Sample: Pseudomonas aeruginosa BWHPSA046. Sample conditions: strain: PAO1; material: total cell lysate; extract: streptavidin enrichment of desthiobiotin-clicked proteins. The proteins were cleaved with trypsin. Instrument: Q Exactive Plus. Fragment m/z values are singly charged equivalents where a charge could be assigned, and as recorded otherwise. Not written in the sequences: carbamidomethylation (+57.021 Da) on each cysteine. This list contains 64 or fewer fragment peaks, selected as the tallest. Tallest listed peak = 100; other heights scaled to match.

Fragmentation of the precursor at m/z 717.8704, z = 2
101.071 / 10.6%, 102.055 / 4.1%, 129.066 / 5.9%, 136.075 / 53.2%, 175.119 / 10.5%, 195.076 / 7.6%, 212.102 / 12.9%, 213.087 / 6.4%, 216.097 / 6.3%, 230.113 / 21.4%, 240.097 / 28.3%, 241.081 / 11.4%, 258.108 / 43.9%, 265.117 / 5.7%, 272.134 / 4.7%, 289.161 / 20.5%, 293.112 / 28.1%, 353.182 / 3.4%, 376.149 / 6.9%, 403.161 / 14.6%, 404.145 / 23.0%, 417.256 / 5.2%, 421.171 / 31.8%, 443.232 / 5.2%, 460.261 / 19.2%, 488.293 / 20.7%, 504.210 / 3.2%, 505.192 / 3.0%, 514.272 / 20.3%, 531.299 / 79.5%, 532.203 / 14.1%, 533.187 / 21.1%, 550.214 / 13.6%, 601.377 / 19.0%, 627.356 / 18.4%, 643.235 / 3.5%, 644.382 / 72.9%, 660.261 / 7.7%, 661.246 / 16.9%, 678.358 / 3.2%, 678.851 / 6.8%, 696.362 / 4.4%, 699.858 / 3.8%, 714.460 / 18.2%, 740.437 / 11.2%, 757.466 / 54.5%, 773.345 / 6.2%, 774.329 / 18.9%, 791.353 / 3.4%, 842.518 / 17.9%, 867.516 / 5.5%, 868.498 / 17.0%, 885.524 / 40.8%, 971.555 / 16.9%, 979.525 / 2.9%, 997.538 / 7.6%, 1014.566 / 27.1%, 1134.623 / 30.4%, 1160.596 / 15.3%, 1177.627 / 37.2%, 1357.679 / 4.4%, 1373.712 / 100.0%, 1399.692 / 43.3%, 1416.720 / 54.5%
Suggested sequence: QEYEQLIAK(+43.01)NR [good]
Error: -0.0 ppm
Explained intensity: 67%
Taxon: Homo sapiens
Observed mass: 1433.726 Da
Stretches of unproven order: Q1-E2
Labelled peaks:
101.071 a1
102.055 imm. E
136.075 imm. Y
175.119 y1
230.113 a2
240.097 b2-H2O
241.081 b2-NH3
258.108 b2
265.117 internal EY-CO
272.134 y2-NH3
289.161 y2
293.112 internal EY
403.161 b3-H2O
404.145 b3-NH3
421.171 b3
443.232 y3-NH3
460.261 y3
514.272 y4-NH3
531.299 y4
532.203 b4-H2O
533.187 b4-NH3
550.214 b4
627.356 y5-NH3
644.382 y5
660.261 b5-H2O
661.246 b5-NH3
740.437 y6-NH3
757.466 y6
773.345 b6-H2O
774.329 b6-NH3
791.353 b6
868.498 y7-NH3
885.524 y7
997.538 y8-NH3
1014.566 y8
1160.596 y9-NH3
1177.627 y9